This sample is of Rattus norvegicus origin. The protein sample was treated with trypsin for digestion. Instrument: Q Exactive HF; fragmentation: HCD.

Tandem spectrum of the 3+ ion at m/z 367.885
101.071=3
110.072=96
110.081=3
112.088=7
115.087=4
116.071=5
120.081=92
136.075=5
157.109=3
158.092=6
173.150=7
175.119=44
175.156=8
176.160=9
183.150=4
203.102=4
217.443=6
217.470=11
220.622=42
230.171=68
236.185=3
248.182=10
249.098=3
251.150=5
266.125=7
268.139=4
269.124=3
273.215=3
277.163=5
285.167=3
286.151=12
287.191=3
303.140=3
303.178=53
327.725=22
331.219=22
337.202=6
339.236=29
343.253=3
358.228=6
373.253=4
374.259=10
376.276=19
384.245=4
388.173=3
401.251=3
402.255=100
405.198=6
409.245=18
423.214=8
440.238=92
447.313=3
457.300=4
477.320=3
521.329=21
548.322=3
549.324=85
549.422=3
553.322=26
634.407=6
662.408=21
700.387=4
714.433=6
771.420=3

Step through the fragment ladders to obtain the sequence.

A precursor at m/z 367.885 with charge 3+ means a neutral mass of 1100.633 Da.

From a start of water plus a proton (19.018), the y ions read from the C-terminal end:
y1 175.119: +156.101 = R
y2 303.178: +128.059 = Q
y3 440.238: +137.060 = H
y4 553.322: +113.084 = L/I
y5 700.387: +147.065 = F
y6 771.420: +71.033 = A
Last y ion to whole peptide (MH+): 330.22 = T with the terminal +229.16

b ladder as read from the N-terminus, with a proton (1.007) as the base:
b1 331.219: +330.212 = T with the terminal +229.16
b2 402.255: +71.036 = A
b3 549.324: +147.069 = F
b4 662.408: +113.084 = L/I
From the final b ion to the whole peptide (MH+ minus water): 421.22 = a gap that this step does not resolve

The matched peptide reads (+229.16)-TAFLHQR and has a calculated mass of 1100.629 Da. Note that the steps do not separate L from I.

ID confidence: 99%
Ions assigned:
* 101.071 = Imm-Q
* 110.072 = Imm-H
* 112.088 = Imm-R-17
* 120.081 = Imm-F
* 157.109 = y1-18
* 158.092 = y1-17
* 175.119 = y1
* 220.622 = y3^2
* 230.171 = whole tag
* 251.150 = int LH
* 266.125 = int HQ
* 277.163 = y4^2
* 285.167 = y2-18
* 286.151 = y2-17
* 303.178 = y2
* 331.219 = b1
* 374.259 = a2
* 384.245 = b2-18
* 402.255 = b2
* 423.214 = y3-17
* 440.238 = y3
* 521.329 = a3
* 549.324 = b3
* 553.322 = y4
* 662.408 = b4
* 700.387 = y5
* 771.420 = y6